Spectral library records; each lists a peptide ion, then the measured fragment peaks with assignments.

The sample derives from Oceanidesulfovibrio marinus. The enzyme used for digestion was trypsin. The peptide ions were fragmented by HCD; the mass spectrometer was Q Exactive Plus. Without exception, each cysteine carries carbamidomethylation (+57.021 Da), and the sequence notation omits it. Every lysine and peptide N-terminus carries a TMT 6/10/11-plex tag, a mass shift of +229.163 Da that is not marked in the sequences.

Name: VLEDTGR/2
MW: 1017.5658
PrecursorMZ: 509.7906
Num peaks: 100
100.05 3
104.05 3
110.07 15
112.08 3
112.09 10 Imm-R-17
113.07 4
115.09 6
116.07 5
119.55 2
133.04 4
136.08 7
141.10 22
156.08 24
157.11 2 y1-18
158.09 22 y1-17
159.08 3
169.10 13
172.11 2
173.15 2
175.11 2
175.12 38 y1
176.16 3
209.10 3
215.11 10 y2-17
220.74 13
220.75 4
227.11 3
228.13 2
230.10 3
230.17 34 intact tag
232.14 5 y2
248.18 6
286.15 3
289.16 6
298.15 2
301.13 2
301.24 10 a1
301.67 3
313.04 2
315.26 4
316.16 5 y3-17
329.13 2
329.19 6
329.24 20 b1
331.18 2
333.17 2
333.19 100 y3
343.25 10
345.22 2
376.27 14
386.26 4
403.29 2
442.32 8 b2
444.15 2
445.16 3
448.22 7 y4
459.27 4
473.23 2
473.74 24
477.78 46
479.20 7
487.78 5
491.30 5
500.25 2
500.78 4 parent-18^2
507.32 3
514.32 8
563.34 2
571.36 9 b3
572.36 6
592.29 4
612.31 6
614.30 3
614.41 4
626.37 6
634.67 2
654.37 2
662.35 7
676.31 2
678.30 6
686.39 63 b4
688.38 5
690.34 8 y6
697.41 2
714.24 4
752.32 2
759.37 2
765.40 3
787.44 5 b5
789.41 4
793.39 6
799.44 2
843.42 4
844.46 6 b6
849.41 7
860.45 8
861.45 20
864.45 8
906.43 3
971.51 2
How sure: 99%

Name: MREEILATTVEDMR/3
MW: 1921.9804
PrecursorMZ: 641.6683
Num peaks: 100
102.06 3 Imm-E
104.05 2 Imm-M
110.07 9
120.08 4
136.08 5
158.09 3 y1-17
159.09 3
160.60 6
160.61 5
175.12 12 y1
175.16 2
176.16 3
201.12 2 internal-TV
229.17 2
230.17 32 intact tag
248.18 7
289.13 4 y2-17
301.21 3
306.16 100 y2
308.16 3
323.68 2 b3^2
344.14 2 internal-VED
374.20 3
376.27 27
384.24 4
388.20 13 b4^2
414.29 5
421.19 3 y3
430.75 2
444.30 2
444.74 5 b5^2
447.31 2
455.32 3
457.30 3
483.31 14
487.29 4
489.36 10
501.28 11 b6^2
510.61 5
522.81 2
532.29 2
536.80 12 b7^2
542.39 4
550.23 4 y4
553.62 6
560.40 11
570.38 11
578.32 3 b8-18^2
584.81 3
587.33 6 b8^2
596.40 8
608.99 2
614.41 2
615.84 3
620.34 2
623.85 3
626.99 3
628.85 10 b9-18^2
630.32 3 y11-18^2
633.42 2
633.91 4
635.66 4 parent-18^3
636.33 4
637.85 8 b9^2
647.34 2
649.30 3 y5
650.88 2
658.00 2
661.44 3
664.88 3
678.38 4 b10-18^2
682.88 2
687.38 3 b10^2
688.45 9
696.87 6
724.45 5
733.40 2
750.34 5 y6
751.91 4 b11^2
752.41 5 b11^2 isotope
758.37 5 b4-17
762.49 2
775.40 2 b4
795.49 6
800.41 2 b12-18^2
801.54 10
809.42 38 b12^2
851.39 6 y7
871.45 3 b5-17
871.55 4
883.43 3
888.48 2 b5
908.57 5
922.43 6 y8
1001.56 2 b6
1035.51 3 y9
1054.68 10
1072.60 2 b7
1125.72 11
1127.72 13
How sure: 99%